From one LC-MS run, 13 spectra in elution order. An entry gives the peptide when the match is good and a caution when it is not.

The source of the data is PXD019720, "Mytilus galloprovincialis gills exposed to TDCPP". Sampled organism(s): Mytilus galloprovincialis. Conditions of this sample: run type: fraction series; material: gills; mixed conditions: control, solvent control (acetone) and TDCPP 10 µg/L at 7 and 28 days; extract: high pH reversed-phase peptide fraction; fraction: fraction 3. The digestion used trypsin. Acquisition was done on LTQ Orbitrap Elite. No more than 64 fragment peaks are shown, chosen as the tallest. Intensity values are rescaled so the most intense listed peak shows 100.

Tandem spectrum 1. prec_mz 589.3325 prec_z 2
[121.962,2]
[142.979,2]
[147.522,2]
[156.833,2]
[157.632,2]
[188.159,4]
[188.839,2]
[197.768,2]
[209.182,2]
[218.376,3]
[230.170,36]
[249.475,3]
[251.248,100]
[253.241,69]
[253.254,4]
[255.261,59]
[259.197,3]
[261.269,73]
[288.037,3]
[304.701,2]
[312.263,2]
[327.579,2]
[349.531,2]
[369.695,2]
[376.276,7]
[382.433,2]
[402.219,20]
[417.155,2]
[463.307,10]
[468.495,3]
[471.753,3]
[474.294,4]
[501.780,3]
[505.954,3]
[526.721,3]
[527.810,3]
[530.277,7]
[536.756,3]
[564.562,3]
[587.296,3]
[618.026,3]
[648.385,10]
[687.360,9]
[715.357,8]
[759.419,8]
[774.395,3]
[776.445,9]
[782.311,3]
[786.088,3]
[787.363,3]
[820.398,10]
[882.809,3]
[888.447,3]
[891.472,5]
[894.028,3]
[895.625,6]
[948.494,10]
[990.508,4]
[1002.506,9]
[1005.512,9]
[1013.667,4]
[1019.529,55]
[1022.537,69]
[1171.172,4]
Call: (tmt)-GDQGQSK(tmt), 0.90
Protein match: Nuclear protein MDM1 (MGAL_10B091164, A0A8B6FBF4); Species: Mytilus galloprovincialis; Measured neutral mass: 1176.650 Da
Peak assignments:
[121.962,2] ?
[142.979,2] ?
[147.522,2] ?
[156.833,2] ?
[157.632,2] ?
[188.159,4] ?
[188.839,2] ?
[197.768,2] ?
[209.182,2] ?
[218.376,3] ?
[230.170,36] intact tag
[249.475,3] ?
[251.248,100] ?
[253.241,69] ?
[253.254,4] ?
[255.261,59] ?
[259.197,3] a1
[261.269,73] ?
[288.037,3] ?
[304.701,2] ?
[312.263,2] ?
[327.579,2] ?
[349.531,2] ?
[369.695,2] ?
[376.276,7] y1
[382.433,2] ?
[402.219,20] b2
[417.155,2] ?
[463.307,10] y2
[468.495,3] ?
[471.753,3] ?
[474.294,4] ?
[501.780,3] ?
[505.954,3] ?
[526.721,3] ?
[527.810,3] ?
[530.277,7] b3
[536.756,3] ?
[564.562,3] ?
[587.296,3] b4
[618.026,3] ?
[648.385,10] y4
[687.360,9] a5
[715.357,8] b5
[759.419,8] y5-NH3
[774.395,3] ?
[776.445,9] y5
[782.311,3] ?
[786.088,3] ?
[787.363,3] ?
[820.398,10] ?
[882.809,3] ?
[888.447,3] ?
[891.472,5] y6
[894.028,3] ?
[895.625,6] ?
[948.494,10] ?
[990.508,4] ?
[1002.506,9] ?
[1005.512,9] ?
[1013.667,4] ?
[1019.529,55] ?
[1022.537,69] ?
[1171.172,4] ?

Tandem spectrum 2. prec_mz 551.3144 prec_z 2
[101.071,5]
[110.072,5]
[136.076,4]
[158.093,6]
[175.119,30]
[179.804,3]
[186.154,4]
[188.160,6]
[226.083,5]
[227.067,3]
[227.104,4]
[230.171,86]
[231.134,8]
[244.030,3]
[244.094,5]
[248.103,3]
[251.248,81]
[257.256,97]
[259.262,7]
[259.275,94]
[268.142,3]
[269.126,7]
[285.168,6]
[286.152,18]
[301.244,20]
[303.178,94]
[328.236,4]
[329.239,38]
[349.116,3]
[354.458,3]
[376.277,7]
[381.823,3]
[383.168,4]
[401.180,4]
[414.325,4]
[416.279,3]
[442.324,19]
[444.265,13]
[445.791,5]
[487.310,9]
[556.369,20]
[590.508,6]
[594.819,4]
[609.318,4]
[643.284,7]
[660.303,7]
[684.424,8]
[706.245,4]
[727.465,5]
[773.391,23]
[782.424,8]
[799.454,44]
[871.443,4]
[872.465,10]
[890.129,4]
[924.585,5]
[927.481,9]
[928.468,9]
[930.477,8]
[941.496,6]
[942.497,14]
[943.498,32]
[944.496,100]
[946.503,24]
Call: (tmt)-VLNQDQR, 0.85
Protein match: Hemicentin (MGAL_10B080493, A0A8B6D6P0); Species: Mytilus galloprovincialis; Measured neutral mass: 1100.614 Da
Peak assignments:
[101.071,5] imm(Q)
[110.072,5] ?
[136.076,4] ?
[158.093,6] y1-NH3
[175.119,30] y1
[179.804,3] ?
[186.154,4] ?
[188.160,6] ?
[226.083,5] ?
[227.067,3] ?
[227.104,4] ?
[230.171,86] intact tag
[231.134,8] ?
[244.030,3] ?
[244.094,5] ?
[248.103,3] ?
[251.248,81] ?
[257.256,97] ?
[259.262,7] ?
[259.275,94] ?
[268.142,3] ?
[269.126,7] ?
[285.168,6] y2-H2O
[286.152,18] y2-NH3
[301.244,20] a1
[303.178,94] y2
[328.236,4] ?
[329.239,38] b1
[349.116,3] ?
[354.458,3] ?
[376.277,7] ?
[381.823,3] ?
[383.168,4] ?
[401.180,4] y3-NH3
[414.325,4] a2
[416.279,3] ?
[442.324,19] b2
[444.265,13] ?
[445.791,5] ?
[487.310,9] ?
[556.369,20] b3
[590.508,6] ?
[594.819,4] ?
[609.318,4] ?
[643.284,7] y5-NH3
[660.303,7] y5
[684.424,8] b4
[706.245,4] ?
[727.465,5] ?
[773.391,23] y6
[782.424,8] b5-NH3
[799.454,44] b5
[871.443,4] ?
[872.465,10] ?
[890.129,4] ?
[924.585,5] ?
[927.481,9] ?
[928.468,9] ?
[930.477,8] ?
[941.496,6] ?
[942.497,14] ?
[943.498,32] ?
[944.496,100] ?
[946.503,24] ?

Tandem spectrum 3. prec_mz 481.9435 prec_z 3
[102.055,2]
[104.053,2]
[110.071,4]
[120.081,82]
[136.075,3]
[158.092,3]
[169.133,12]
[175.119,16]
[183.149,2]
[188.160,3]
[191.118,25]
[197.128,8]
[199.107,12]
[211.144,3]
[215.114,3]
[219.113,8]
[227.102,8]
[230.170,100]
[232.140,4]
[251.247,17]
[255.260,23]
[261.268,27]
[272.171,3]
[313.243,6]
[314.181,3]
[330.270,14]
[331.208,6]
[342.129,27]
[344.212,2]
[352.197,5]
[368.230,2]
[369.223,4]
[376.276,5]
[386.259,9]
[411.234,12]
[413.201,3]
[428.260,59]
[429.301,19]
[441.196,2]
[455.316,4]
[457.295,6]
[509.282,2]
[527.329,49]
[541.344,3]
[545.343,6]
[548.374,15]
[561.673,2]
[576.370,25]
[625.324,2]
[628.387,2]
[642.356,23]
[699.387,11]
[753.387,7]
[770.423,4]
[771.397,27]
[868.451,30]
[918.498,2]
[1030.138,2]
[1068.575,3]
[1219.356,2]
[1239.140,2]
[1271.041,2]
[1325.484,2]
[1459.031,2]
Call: no peptide assigned
Measured neutral mass: 1442.809 Da

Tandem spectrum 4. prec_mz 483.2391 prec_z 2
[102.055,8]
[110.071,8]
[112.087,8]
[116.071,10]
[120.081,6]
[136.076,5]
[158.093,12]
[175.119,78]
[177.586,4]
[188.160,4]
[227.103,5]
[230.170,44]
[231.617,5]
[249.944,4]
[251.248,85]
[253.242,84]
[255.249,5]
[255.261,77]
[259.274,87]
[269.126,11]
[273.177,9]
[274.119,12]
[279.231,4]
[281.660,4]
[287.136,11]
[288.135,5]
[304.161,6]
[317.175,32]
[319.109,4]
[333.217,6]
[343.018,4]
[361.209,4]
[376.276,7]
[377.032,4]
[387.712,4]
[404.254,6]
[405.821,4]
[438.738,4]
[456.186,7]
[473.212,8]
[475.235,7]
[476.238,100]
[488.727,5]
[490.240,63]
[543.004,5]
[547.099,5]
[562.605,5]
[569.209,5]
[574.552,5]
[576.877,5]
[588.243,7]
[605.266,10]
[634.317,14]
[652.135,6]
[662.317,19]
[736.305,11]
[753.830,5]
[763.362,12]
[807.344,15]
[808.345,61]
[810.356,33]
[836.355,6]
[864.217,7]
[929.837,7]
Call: unknown
Measured neutral mass: 964.464 Da

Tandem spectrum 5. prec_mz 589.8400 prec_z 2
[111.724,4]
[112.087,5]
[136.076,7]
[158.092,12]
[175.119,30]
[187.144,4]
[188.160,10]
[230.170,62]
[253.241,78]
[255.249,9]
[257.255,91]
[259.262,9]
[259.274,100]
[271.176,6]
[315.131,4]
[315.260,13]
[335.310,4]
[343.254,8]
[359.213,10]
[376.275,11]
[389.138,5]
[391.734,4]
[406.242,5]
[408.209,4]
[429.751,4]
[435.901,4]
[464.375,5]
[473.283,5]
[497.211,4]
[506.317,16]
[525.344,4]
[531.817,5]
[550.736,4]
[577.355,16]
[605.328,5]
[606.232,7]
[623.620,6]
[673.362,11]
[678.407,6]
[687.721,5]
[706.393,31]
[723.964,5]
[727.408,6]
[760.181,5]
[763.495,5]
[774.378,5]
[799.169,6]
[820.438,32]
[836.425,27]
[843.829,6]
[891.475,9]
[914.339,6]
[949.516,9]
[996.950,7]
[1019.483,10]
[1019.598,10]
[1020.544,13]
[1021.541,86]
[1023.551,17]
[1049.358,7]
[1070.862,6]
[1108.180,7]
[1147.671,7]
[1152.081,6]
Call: (tmt)-IYAENAIR, 0.99
Protein match: Charged multivesicular body protein 1 (MGAL_10B039474, A0A8B6G3E3); Species: Mytilus galloprovincialis; Measured neutral mass: 1177.665 Da
Peak assignments:
[111.724,4] ?
[112.087,5] imm(R-NH3)
[136.076,7] imm(Y)
[158.092,12] y1-NH3
[175.119,30] y1
[187.144,4] ?
[188.160,10] ?
[230.170,62] intact tag
[253.241,78] ?
[255.249,9] ?
[257.255,91] ?
[259.262,9] ?
[259.274,100] ?
[271.176,6] y2-NH3
[315.131,4] int AEN
[315.260,13] a1
[335.310,4] ?
[343.254,8] b1
[359.213,10] ?
[376.275,11] ?
[389.138,5] ?
[391.734,4] ?
[406.242,5] ?
[408.209,4] ?
[429.751,4] ?
[435.901,4] ?
[464.375,5] ?
[473.283,5] y4
[497.211,4] ?
[506.317,16] b2
[525.344,4] ?
[531.817,5] ?
[550.736,4] ?
[577.355,16] b3
[605.328,5] ?
[606.232,7] ?
[623.620,6] ?
[673.362,11] y6
[678.407,6] ?
[687.721,5] ?
[706.393,31] b4
[723.964,5] ?
[727.408,6] ?
[760.181,5] ?
[763.495,5] ?
[774.378,5] ?
[799.169,6] ?
[820.438,32] b5
[836.425,27] y7
[843.829,6] ?
[891.475,9] b6
[914.339,6] ?
[949.516,9] ?
[996.950,7] ?
[1019.483,10] ?
[1019.598,10] ?
[1020.544,13] ?
[1021.541,86] ?
[1023.551,17] ?
[1049.358,7] ?
[1070.862,6] ?
[1108.180,7] ?
[1147.671,7] ?
[1152.081,6] ?

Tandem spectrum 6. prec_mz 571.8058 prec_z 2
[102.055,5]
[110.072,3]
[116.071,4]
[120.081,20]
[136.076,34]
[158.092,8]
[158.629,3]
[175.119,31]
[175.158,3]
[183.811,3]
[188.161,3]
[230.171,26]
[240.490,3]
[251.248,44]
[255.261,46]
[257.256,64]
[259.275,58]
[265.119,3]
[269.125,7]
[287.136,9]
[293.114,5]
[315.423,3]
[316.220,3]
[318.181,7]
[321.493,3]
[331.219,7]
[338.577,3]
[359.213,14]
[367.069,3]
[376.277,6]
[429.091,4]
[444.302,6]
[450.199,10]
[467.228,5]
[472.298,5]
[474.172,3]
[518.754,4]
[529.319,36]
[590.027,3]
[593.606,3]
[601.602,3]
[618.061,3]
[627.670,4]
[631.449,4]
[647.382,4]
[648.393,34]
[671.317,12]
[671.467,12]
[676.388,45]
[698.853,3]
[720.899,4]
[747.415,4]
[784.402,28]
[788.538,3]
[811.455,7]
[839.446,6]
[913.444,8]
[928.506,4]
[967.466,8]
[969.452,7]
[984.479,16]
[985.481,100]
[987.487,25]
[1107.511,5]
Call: (tmt)-ELGFYER, 0.99
Protein match: Uncharacterized protein (MGAL_10B063965, A0A8B6E9W8); Species: Mytilus galloprovincialis; Measured neutral mass: 1141.597 Da
Peak assignments:
[102.055,5] imm(E)
[110.072,3] ?
[116.071,4] ?
[120.081,20] imm(F)
[136.076,34] imm(Y)
[158.092,8] y1-NH3
[158.629,3] ?
[175.119,31] y1
[175.158,3] ?
[183.811,3] ?
[188.161,3] ?
[230.171,26] intact tag
[240.490,3] ?
[251.248,44] ?
[255.261,46] ?
[257.256,64] ?
[259.275,58] ?
[265.119,3] ?
[269.125,7] ?
[287.136,9] y2-NH3
[293.114,5] ?
[315.423,3] ?
[316.220,3] ?
[318.181,7] int LGF
[321.493,3] ?
[331.219,7] a1
[338.577,3] ?
[359.213,14] b1
[367.069,3] ?
[376.277,6] ?
[429.091,4] ?
[444.302,6] a2
[450.199,10] y3-NH3
[467.228,5] y3
[472.298,5] b2
[474.172,3] ?
[518.754,4] ?
[529.319,36] b3
[590.027,3] ?
[593.606,3] ?
[601.602,3] ?
[618.061,3] ?
[627.670,4] ?
[631.449,4] ?
[647.382,4] ?
[648.393,34] a4
[671.317,12] y5
[671.467,12] ?
[676.388,45] b4
[698.853,3] ?
[720.899,4] ?
[747.415,4] ?
[784.402,28] y6
[788.538,3] ?
[811.455,7] a5
[839.446,6] b5
[913.444,8] ?
[928.506,4] ?
[967.466,8] ?
[969.452,7] ?
[984.479,16] ?
[985.481,100] ?
[987.487,25] ?
[1107.511,5] ?

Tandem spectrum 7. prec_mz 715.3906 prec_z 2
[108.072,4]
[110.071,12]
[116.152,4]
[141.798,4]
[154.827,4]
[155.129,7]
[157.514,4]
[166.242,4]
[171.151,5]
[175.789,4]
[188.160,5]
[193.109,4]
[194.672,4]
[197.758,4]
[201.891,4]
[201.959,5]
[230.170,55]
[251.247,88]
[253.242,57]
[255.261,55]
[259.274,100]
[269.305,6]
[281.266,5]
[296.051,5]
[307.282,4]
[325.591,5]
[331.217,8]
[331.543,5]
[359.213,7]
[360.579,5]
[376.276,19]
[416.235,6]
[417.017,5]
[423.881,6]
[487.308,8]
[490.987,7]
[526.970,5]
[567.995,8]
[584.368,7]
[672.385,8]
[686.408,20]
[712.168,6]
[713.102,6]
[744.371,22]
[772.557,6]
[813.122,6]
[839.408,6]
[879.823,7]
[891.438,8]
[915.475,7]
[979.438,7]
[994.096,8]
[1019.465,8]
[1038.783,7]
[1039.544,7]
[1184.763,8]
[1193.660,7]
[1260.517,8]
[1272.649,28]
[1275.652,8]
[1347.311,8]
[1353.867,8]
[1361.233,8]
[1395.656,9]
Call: (tmt)-EGVNDFYK(tmt), 0.75
Measured neutral mass: 1428.767 Da
Peak assignments:
[108.072,4] ?
[110.071,12] ?
[116.152,4] ?
[141.798,4] ?
[154.827,4] ?
[155.129,7] ?
[157.514,4] ?
[166.242,4] ?
[171.151,5] ?
[175.789,4] ?
[188.160,5] ?
[193.109,4] ?
[194.672,4] ?
[197.758,4] ?
[201.891,4] ?
[201.959,5] ?
[230.170,55] intact tag
[251.247,88] ?
[253.242,57] ?
[255.261,55] ?
[259.274,100] ?
[269.305,6] ?
[281.266,5] ?
[296.051,5] ?
[307.282,4] ?
[325.591,5] ?
[331.217,8] a1
[331.543,5] ?
[359.213,7] b1
[360.579,5] ?
[376.276,19] y1
[416.235,6] b2
[417.017,5] ?
[423.881,6] ?
[487.308,8] a3
[490.987,7] ?
[526.970,5] ?
[567.995,8] ?
[584.368,7] ?
[672.385,8] ?
[686.408,20] y3
[712.168,6] ?
[713.102,6] ?
[744.371,22] b5
[772.557,6] ?
[813.122,6] ?
[839.408,6] ?
[879.823,7] ?
[891.438,8] b6
[915.475,7] y5
[979.438,7] ?
[994.096,8] ?
[1019.465,8] ?
[1038.783,7] ?
[1039.544,7] ?
[1184.763,8] ?
[1193.660,7] ?
[1260.517,8] ?
[1272.649,28] ?
[1275.652,8] ?
[1347.311,8] ?
[1353.867,8] ?
[1361.233,8] ?
[1395.656,9] ?

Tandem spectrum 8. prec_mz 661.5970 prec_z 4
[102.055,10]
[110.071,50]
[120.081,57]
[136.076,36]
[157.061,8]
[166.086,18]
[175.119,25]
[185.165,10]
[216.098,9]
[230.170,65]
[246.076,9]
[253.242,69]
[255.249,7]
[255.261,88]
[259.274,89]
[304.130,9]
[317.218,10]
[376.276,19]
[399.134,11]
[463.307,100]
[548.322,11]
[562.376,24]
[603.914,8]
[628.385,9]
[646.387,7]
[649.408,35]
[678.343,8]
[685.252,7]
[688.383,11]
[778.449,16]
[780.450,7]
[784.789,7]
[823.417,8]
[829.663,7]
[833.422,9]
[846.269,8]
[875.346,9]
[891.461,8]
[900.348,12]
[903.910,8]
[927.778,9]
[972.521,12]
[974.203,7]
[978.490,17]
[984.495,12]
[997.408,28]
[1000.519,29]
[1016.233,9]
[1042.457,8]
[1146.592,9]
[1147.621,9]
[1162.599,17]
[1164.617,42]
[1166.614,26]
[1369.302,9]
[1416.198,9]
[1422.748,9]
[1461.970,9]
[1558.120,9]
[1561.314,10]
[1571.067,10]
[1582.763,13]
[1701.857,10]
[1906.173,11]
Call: (tmt)-REEEVQHALQSAEEESVSK(tmt), 0.90
Protein match: Myosin heavy chain (MGAL_10B062845, A0A8B6EPW8); Species: Mytilus galloprovincialis; Measured neutral mass: 2642.359 Da
Peak assignments:
[102.055,10] imm(E)
[110.071,50] imm(H)
[120.081,57] ?
[136.076,36] ?
[157.061,8] ?
[166.086,18] ?
[175.119,25] ?
[185.165,10] ?
[216.098,9] ?
[230.170,65] intact tag
[246.076,9] ?
[253.242,69] ?
[255.249,7] ?
[255.261,88] ?
[259.274,89] ?
[304.130,9] ?
[317.218,10] ?
[376.276,19] y1
[399.134,11] ?
[463.307,100] y2
[548.322,11] ?
[562.376,24] y3
[603.914,8] ?
[628.385,9] ?
[646.387,7] ?
[649.408,35] y4
[678.343,8] ?
[685.252,7] ?
[688.383,11] ?
[778.449,16] y5
[780.450,7] ?
[784.789,7] ?
[823.417,8] ?
[829.663,7] ?
[833.422,9] ?
[846.269,8] ?
[875.346,9] ?
[891.461,8] ?
[900.348,12] ?
[903.910,8] ?
[927.778,9] ?
[972.521,12] ?
[974.203,7] ?
[978.490,17] ?
[984.495,12] ?
[997.408,28] ?
[1000.519,29] b6
[1016.233,9] ?
[1042.457,8] ?
[1146.592,9] ?
[1147.621,9] ?
[1162.599,17] ?
[1164.617,42] ?
[1166.614,26] ?
[1369.302,9] ?
[1416.198,9] ?
[1422.748,9] ?
[1461.970,9] ?
[1558.120,9] ?
[1561.314,10] ?
[1571.067,10] ?
[1582.763,13] ?
[1701.857,10] ?
[1906.173,11] ?

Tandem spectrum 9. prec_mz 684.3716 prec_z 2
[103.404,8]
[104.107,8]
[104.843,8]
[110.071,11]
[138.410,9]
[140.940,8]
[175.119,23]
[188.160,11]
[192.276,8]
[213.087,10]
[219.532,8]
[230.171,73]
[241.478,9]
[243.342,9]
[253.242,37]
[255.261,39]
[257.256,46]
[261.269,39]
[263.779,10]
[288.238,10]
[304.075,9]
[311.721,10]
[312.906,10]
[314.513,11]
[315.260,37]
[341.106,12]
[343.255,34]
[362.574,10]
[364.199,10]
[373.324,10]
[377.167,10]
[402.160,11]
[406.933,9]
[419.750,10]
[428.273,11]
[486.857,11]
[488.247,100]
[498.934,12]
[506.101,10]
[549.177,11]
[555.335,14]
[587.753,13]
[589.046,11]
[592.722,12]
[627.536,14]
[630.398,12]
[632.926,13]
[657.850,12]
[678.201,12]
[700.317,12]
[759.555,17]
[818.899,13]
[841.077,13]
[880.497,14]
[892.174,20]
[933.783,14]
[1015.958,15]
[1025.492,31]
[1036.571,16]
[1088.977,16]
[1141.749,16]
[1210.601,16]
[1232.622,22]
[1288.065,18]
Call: (tmt)-IPDLPDPESR, 0.65
Measured neutral mass: 1366.729 Da
Peak assignments:
[103.404,8] ?
[104.107,8] ?
[104.843,8] ?
[110.071,11] ?
[138.410,9] ?
[140.940,8] ?
[175.119,23] y1
[188.160,11] ?
[192.276,8] ?
[213.087,10] ?
[219.532,8] ?
[230.171,73] intact tag
[241.478,9] ?
[243.342,9] ?
[253.242,37] ?
[255.261,39] ?
[257.256,46] ?
[261.269,39] ?
[263.779,10] ?
[288.238,10] ?
[304.075,9] ?
[311.721,10] ?
[312.906,10] ?
[314.513,11] ?
[315.260,37] a1
[341.106,12] ?
[343.255,34] b1
[362.574,10] ?
[364.199,10] ?
[373.324,10] ?
[377.167,10] ?
[402.160,11] ?
[406.933,9] ?
[419.750,10] ?
[428.273,11] ?
[486.857,11] ?
[488.247,100] y4
[498.934,12] ?
[506.101,10] ?
[549.177,11] ?
[555.335,14] b3
[587.753,13] ?
[589.046,11] ?
[592.722,12] ?
[627.536,14] ?
[630.398,12] ?
[632.926,13] ?
[657.850,12] ?
[678.201,12] ?
[700.317,12] ?
[759.555,17] ?
[818.899,13] ?
[841.077,13] ?
[880.497,14] b6
[892.174,20] ?
[933.783,14] ?
[1015.958,15] ?
[1025.492,31] y9
[1036.571,16] ?
[1088.977,16] ?
[1141.749,16] ?
[1210.601,16] ?
[1232.622,22] ?
[1288.065,18] ?

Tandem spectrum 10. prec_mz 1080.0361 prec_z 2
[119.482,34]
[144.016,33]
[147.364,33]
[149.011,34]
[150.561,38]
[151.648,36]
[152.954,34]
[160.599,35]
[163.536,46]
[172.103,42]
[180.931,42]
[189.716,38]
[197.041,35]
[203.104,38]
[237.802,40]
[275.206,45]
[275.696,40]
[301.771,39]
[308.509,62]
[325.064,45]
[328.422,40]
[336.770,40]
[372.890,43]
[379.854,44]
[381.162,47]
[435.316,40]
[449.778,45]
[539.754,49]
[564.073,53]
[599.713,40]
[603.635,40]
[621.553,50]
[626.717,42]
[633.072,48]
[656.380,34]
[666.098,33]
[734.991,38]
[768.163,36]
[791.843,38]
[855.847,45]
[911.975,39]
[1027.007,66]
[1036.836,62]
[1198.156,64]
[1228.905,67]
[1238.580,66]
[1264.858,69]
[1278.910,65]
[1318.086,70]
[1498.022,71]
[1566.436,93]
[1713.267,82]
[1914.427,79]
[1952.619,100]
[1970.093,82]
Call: no peptide assigned
Measured neutral mass: 2158.058 Da

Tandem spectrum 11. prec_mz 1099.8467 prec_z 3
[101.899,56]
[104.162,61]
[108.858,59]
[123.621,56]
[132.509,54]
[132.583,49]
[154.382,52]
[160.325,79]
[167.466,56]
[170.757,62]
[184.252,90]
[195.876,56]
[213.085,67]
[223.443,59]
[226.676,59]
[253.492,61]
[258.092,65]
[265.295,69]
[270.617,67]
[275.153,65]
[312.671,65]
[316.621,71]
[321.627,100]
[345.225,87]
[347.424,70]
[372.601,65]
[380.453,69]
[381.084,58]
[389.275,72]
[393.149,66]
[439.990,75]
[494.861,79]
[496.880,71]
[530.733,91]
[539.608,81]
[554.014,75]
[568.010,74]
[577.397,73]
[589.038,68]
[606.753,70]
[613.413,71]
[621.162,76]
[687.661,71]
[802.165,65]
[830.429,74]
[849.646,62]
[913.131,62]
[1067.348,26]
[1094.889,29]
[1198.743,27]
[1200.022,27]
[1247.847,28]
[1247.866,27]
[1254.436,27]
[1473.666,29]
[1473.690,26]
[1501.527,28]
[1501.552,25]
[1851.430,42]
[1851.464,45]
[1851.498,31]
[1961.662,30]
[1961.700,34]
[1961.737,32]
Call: no reliable match
Measured neutral mass: 3296.518 Da

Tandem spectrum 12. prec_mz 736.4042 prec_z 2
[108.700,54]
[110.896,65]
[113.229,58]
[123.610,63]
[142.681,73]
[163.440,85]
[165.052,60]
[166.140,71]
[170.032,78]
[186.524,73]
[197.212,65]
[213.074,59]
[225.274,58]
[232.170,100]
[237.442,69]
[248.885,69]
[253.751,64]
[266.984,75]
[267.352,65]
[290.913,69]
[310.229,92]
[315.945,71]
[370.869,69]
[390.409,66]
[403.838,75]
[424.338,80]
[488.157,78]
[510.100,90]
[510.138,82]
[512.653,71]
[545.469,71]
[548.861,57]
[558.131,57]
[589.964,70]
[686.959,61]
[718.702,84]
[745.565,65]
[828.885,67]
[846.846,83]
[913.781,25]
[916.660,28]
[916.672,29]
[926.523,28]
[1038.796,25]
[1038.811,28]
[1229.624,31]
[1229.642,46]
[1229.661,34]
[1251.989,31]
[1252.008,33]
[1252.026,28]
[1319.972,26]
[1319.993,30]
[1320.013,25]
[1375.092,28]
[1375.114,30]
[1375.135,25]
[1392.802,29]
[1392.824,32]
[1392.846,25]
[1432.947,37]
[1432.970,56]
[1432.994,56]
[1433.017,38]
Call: none found
Measured neutral mass: 1470.794 Da

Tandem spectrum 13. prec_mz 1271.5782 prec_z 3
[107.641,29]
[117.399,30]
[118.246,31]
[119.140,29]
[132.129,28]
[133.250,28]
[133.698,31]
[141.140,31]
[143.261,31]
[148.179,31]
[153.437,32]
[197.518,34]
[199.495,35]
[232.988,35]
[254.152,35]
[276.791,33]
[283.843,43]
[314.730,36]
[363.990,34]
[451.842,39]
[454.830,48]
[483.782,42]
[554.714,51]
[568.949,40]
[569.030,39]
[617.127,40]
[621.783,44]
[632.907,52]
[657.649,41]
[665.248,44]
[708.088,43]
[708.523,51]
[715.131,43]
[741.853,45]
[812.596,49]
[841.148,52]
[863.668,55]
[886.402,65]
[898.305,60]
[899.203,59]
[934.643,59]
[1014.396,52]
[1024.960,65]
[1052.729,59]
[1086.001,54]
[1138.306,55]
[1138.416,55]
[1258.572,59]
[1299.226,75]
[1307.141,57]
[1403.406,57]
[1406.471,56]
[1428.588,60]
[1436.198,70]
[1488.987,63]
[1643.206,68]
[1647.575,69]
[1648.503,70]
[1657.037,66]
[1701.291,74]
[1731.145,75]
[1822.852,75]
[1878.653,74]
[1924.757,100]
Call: unidentified
Measured neutral mass: 3811.713 Da